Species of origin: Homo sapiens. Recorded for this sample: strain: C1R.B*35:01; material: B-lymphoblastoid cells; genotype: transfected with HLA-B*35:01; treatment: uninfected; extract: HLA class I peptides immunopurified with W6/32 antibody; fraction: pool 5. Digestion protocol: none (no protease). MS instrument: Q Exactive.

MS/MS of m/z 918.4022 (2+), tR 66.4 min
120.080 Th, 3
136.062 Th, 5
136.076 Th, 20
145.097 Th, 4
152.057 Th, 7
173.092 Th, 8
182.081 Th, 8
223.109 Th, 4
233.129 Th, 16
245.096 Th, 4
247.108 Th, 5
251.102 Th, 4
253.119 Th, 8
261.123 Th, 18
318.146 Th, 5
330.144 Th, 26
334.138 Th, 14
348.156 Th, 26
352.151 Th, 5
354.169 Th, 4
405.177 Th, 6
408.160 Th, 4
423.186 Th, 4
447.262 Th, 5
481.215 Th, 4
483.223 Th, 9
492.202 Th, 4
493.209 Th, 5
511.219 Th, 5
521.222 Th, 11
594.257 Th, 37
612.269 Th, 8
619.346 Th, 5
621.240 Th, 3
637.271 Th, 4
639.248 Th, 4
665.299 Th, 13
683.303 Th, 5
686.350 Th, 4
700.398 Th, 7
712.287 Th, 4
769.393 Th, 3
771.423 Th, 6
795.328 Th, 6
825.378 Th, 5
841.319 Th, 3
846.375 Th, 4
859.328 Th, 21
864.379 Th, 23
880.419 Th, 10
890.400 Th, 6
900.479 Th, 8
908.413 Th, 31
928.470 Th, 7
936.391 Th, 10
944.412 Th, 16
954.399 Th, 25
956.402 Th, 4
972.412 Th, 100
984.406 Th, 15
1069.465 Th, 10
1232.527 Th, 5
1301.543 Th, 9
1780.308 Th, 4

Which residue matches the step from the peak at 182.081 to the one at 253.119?
gap=71.038; residue=alanine (A); residue mass=71.037

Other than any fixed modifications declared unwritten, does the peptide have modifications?
Yes (oxidation on M1).

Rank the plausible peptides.
M(ox)PYGSSYGIPYSYTAY
Chance of being right: 99%

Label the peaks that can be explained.
136.076 Imm-Y; 182.081 y1; 245.096 b2; 253.119 y2; 318.146 PYG internal; 330.144 PYS-H2O internal; 334.138 SYT-H2O internal; 348.156 PYS internal; 352.151 SYT internal; 354.169 y3; 405.177 PYGS internal; 408.160 b3; 423.186 SYTA internal; 511.219 PYSY internal; 612.269 PYSYT internal; 621.240 b6-H2O; 639.248 b6; 683.303 PYSYTA internal; 795.328 b8-CH4SO; 841.319 b8-H2O; 846.375 y7-H2O; 859.328 b8; 864.379 y7; 908.413 b9-CH4SO; 954.399 b9-H2O; 972.412 b9; 1069.465 b10; 1232.527 b11; 1301.543 b12-H2O

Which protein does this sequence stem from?
PAX3- and PAX7-binding protein 1 (PAXBP1, Q9Y5B6), residues 345 to 360.

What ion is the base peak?
m/z 972.412 is labelled b9, which refers to the first 9 residues (MPYGSSYGI), charge 1+.

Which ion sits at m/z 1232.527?
The peak at m/z 1232.527 comes from b11, that is, the first 11 residues (MPYGSSYGIPY), charge 1+.